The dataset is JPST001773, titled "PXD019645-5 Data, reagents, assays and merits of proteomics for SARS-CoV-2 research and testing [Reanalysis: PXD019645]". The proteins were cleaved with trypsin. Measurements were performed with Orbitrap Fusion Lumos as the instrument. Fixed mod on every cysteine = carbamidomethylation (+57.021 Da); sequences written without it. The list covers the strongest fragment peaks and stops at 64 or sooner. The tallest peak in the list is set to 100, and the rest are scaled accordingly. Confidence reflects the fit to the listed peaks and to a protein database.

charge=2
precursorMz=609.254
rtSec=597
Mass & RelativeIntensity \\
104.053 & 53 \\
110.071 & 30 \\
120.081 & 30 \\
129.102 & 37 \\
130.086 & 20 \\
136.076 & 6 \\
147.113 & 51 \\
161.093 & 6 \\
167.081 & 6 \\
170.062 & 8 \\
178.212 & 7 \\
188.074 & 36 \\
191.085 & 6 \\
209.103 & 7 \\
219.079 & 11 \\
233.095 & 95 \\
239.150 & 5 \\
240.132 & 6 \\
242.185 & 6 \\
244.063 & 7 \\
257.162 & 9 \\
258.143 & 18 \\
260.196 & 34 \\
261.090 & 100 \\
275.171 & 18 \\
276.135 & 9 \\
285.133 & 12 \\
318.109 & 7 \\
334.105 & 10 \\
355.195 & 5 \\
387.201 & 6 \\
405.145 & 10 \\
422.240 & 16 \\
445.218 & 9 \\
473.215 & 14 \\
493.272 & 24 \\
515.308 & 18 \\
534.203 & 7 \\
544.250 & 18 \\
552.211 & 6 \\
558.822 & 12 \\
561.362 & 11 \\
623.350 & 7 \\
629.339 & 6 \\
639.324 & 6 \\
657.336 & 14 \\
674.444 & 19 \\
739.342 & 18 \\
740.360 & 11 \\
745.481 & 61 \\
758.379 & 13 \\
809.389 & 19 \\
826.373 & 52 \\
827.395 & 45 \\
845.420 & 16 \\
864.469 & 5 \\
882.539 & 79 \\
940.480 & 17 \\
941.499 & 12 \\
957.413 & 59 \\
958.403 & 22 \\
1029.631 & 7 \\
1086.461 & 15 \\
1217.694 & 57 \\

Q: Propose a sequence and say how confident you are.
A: MEMSMDAFQK
Match confidence: 99%

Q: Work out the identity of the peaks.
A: 104.053 -> immonium M, 120.081 -> immonium F, 129.102 -> y(1)-H2O, 130.086 -> y(1)-NH3, 147.113 -> y(1), 191.085 -> MS-CO internal, 219.079 -> MS internal, 233.095 -> a(2), 257.162 -> y(2)-H2O, 258.143 -> y(2)-NH3, 261.090 -> b(2), 275.171 -> y(2), 276.135 -> FQ internal, 318.109 -> MDA internal, 334.105 -> SMD internal, 405.145 -> SMDA internal, 422.240 -> y(3), 493.272 -> y(4), 739.342 -> y(6), 826.373 -> y(7), 957.413 -> y(8), 1086.461 -> y(9)

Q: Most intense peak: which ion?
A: The signal at m/z 261.090 corresponds to b(2), namely the first 2 residues (ME), charge 1+.

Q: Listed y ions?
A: y1, y2, y3, y4, y6, y7, y8 and y9.